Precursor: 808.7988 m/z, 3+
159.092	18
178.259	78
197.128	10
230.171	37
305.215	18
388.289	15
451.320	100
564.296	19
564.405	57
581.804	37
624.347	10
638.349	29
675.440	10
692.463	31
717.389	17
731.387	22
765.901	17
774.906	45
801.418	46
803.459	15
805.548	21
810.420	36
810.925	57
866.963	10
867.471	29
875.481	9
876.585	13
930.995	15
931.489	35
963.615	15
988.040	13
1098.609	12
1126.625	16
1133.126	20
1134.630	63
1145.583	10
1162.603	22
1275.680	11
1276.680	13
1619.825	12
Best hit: [TMTpro]-SGDREALELWSALQLK[TMTpro], very strong, 99%
Modifications: a TMTpro tag on the N-terminus and a TMTpro tag on K16 | Elemental formula: C96[13C]14H180N24[15N]4O32 | Precursor mass error: +3.1 ppm | Protein match: Ketosamine-3-kinase (Fn3krp, Q8K274) | Measured neutral mass: 2423.375 Da | Order taken from the database: S1-D3, R4-E8
Peaks accounted for:
451.320	y(1)
564.405	y(2)
810.925	b(12)(2+) M+1
801.418	b(12)-H2O(2+)
774.906	b(11)(2+)
581.804	b(8)(2+)
810.420	b(12)(2+)
692.463	y(3)
638.349	b(9)(2+)
1162.603	b(8)
731.387	b(10)(2+)
805.548	y(4)
564.296	b(3)
159.092	W immonium
305.215	intact tag
765.901	b(11)-H2O(2+)
930.995	b(14)(2+)
963.615	y(6)
876.585	y(5)
1276.680	b(9) M+1
1619.825	b(12)
1275.680	b(9)
1145.583	b(8)-NH3
675.440	y(3)-NH3
866.963	b(13)(2+)

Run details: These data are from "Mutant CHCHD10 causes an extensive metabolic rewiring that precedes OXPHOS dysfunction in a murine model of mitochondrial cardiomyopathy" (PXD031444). The sample derives from Mus musculus. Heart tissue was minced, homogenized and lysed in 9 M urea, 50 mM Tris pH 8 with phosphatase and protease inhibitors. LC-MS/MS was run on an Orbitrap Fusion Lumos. Proteolytic enzyme: trypsin. Recorded with HCD fragmentation (instrument: Orbitrap Fusion Lumos).